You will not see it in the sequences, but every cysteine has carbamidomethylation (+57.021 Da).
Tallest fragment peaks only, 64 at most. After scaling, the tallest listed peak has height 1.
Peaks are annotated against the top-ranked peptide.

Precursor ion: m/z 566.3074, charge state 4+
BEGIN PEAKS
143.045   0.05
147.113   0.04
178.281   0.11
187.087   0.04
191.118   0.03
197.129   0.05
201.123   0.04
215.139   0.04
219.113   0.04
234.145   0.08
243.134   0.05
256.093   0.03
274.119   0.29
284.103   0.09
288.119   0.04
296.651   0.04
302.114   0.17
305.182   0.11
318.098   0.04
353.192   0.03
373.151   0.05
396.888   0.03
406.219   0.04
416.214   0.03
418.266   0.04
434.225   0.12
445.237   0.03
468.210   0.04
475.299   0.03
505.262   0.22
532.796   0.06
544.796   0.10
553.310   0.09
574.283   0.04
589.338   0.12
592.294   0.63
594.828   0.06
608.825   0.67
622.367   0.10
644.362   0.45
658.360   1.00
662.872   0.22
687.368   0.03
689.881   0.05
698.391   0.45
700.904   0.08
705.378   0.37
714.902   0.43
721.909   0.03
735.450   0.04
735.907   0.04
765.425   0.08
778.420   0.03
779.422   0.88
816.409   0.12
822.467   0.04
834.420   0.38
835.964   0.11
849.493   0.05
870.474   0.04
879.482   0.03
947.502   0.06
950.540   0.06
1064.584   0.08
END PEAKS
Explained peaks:
147.113	y1
191.118	int. FA-CO
201.123	a2
215.139	int. LE-CO
219.113	int. FA
234.145	y2
243.134	int. LE
288.119	int. SAE
296.651	y6^2
305.182	y3
353.192	y7^2
406.219	b10^3
416.214	y4-H2O
434.225	y4
505.262	y5
544.796	b9^2
574.283	y6-H2O
592.294	y6
608.825	b10^2
658.360	b11^2
687.368	y7-H2O
705.378	y7
714.902	b12^2
779.422	b13^2
816.409	y8-H2O
834.420	y8
835.964	b14^2
870.474	b7
879.482	b15^2
947.502	y9
Peptide candidates:
1. DLELRRSFAQVLELSAEASK, 0.99
PTMs: none; Molecular formula: C98H164N28O33; Calculated monoisotopic mass: 2261.2016 Da; Mass error: -0.5 ppm; Explained intensity: 64%; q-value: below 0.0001; Source protein: HAUS augmin-like complex subunit 8 (HAUS8, Q9BT25); Position in protein: 305-324; Organism: Homo sapiens; Precursor neutral mass: 2261.200 Da

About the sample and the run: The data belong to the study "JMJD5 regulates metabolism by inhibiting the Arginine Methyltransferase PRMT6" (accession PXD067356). The study covers Homo sapiens and Mus musculus. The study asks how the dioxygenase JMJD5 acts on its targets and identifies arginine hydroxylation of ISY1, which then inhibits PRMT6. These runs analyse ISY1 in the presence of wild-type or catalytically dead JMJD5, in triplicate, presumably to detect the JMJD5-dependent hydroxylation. Enzyme: trypsin. Instrument and fragmentation method: Orbitrap Fusion Lumos, HCD.